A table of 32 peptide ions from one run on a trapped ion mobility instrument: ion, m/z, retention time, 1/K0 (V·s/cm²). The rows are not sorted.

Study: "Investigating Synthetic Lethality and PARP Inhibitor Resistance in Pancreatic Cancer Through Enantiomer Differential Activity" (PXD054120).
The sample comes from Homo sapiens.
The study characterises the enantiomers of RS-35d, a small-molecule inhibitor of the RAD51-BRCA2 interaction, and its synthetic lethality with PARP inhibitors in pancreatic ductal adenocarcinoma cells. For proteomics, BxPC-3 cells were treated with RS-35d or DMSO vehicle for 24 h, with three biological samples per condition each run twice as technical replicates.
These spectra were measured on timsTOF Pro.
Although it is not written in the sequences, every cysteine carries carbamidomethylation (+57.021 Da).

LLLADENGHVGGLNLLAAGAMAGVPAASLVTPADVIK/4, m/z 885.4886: 56.9 min, 1/K0 1.121
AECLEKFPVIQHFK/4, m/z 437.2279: 30.2 min, 1/K0 0.743
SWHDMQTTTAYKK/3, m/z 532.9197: 16.3 min, 1/K0 0.771
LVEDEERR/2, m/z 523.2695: 11.2 min, 1/K0 0.829
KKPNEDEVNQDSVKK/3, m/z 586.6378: 8.9 min, 1/K0 0.815
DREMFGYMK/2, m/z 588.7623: 25.5 min, 1/K0 0.875
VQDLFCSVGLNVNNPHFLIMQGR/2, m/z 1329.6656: 47.9 min, 1/K0 1.298
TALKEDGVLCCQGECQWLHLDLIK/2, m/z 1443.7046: 42.8 min, 1/K0 1.328
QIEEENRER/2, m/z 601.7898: 10.4 min, 1/K0 0.870
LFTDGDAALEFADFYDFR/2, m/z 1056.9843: 56.5 min, 1/K0 1.165
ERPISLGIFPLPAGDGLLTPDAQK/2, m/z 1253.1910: 50.7 min, 1/K0 1.265
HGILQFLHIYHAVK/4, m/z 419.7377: 34.4 min, 1/K0 0.731
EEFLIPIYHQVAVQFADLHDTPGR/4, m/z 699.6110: 49.5 min, 1/K0 0.928
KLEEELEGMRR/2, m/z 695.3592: 19.3 min, 1/K0 0.938
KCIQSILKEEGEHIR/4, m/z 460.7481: 22.7 min, 1/K0 0.739
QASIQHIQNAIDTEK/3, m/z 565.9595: 23.2 min, 1/K0 0.872
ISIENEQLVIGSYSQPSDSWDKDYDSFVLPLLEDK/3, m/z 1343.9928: 57.3 min, 1/K0 1.117
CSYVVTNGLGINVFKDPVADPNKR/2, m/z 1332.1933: 38.3 min, 1/K0 1.316
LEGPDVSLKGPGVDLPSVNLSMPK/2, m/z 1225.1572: 43.9 min, 1/K0 1.251
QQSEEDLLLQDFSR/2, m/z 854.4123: 42.0 min, 1/K0 1.038
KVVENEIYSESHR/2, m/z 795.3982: 15.0 min, 1/K0 1.000
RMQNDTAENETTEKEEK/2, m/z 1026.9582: 10.8 min, 1/K0 1.100
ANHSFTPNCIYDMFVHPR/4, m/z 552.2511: 40.8 min, 1/K0 0.784
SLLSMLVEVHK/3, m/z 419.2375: 42.2 min, 1/K0 0.727
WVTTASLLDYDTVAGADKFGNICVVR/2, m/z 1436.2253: 48.3 min, 1/K0 1.393
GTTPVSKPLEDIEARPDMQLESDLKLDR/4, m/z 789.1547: 37.5 min, 1/K0 0.957
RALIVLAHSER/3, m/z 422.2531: 17.5 min, 1/K0 0.761
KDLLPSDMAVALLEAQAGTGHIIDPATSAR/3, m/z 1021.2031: 50.2 min, 1/K0 1.178
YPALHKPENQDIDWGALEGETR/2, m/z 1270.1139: 32.8 min, 1/K0 1.234
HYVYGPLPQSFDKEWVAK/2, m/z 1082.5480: 34.4 min, 1/K0 1.185
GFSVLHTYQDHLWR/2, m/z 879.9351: 33.2 min, 1/K0 1.078
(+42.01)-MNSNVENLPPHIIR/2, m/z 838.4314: 36.8 min, 1/K0 1.081